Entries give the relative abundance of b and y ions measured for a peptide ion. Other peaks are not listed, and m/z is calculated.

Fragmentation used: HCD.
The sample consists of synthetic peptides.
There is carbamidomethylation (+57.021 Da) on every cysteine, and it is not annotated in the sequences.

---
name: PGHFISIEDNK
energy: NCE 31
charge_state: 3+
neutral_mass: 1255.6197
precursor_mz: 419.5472
mzs: [439.209, 147.113, 705.341, 261.156, 292.140, 639.325, 505.225, 618.309, 376.183, 320.166, 276.650, 552.293, 155.081, 498.743, 220.108, 309.658, 483.251, 818.425, 752.409, 253.116]
intensities: [999, 601, 582, 540, 480, 352, 340, 327, 199, 184, 157, 110, 109, 75, 71, 60, 29, 15, 15, 13]
ion: ["b4", "y1", "y6", "y2", "b3", "b6", "y4", "y5", "y3", "b6²⁺", "b5²⁺", "b5", "b2", "b9²⁺", "b4²⁺", "y5²⁺", "y8²⁺", "y7", "b7", "y4²⁺"]

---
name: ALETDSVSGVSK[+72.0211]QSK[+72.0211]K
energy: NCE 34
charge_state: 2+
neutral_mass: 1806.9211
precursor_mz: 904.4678
mzs: [1092.589, 849.468, 1005.557, 185.128, 434.261, 1278.690, 562.320, 347.229, 1191.658, 762.436, 1393.717, 1494.765, 948.536, 314.171, 147.113]
intensities: [999, 510, 406, 312, 231, 212, 210, 152, 151, 144, 134, 131, 100, 94, 75]
ion: ["y9", "y6", "y8", "b2", "y3", "y11", "y4", "y2", "y10", "y5", "y12", "y13", "y7", "b3", "y1"]

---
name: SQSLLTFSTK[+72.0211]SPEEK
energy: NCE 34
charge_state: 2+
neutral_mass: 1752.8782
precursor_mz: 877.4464
mzs: [1124.547, 502.251, 216.098, 147.113, 1225.595, 977.479, 589.283, 1338.679, 276.155, 303.130, 890.447, 1538.795, 416.214, 789.399]
intensities: [999, 868, 749, 666, 629, 487, 360, 265, 243, 223, 183, 168, 155, 151]
ion: ["y9", "y4", "b2", "y1", "y10", "y8", "y5", "y11", "y2", "b3", "y7", "y13", "b4", "y6"]